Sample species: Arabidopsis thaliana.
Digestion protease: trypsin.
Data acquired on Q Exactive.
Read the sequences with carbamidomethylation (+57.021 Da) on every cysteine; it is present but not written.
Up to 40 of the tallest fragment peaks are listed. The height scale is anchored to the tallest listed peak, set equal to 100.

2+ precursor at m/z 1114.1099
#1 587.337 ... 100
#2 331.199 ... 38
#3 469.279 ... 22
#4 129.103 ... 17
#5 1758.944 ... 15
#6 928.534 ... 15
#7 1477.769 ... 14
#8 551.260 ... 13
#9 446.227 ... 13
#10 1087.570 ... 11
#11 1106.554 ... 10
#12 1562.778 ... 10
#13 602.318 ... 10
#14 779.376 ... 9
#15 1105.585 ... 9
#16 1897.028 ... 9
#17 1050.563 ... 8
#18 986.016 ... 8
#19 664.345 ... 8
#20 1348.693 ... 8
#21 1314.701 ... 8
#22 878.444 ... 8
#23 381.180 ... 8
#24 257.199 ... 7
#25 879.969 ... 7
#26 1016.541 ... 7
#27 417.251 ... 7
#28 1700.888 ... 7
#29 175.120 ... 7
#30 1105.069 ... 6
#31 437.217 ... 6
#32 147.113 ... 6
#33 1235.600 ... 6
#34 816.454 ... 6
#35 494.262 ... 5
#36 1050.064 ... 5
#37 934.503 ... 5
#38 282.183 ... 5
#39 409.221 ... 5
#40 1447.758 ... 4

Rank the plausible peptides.
KKPDPAIYNLAAETLGVDPSK [near certain, 99%]

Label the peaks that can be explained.
y1-H2O 129.103, y1 147.113, b2 257.199, internal PAI 282.183, y3 331.199, internal PDPA 381.180, y4 446.227, b4 469.279, internal PDPAI 494.262, y6 602.318, y8 816.454, y17 2+ 879.969, y19 2+ 986.016, y10 1016.541, y20 2+ 1050.064, y20 2+ iso1 1050.563, y11 1087.570, precursor-NH3 2+ 1105.585, y13 1314.701, y14 1477.769, y17 1758.944, b18 1897.028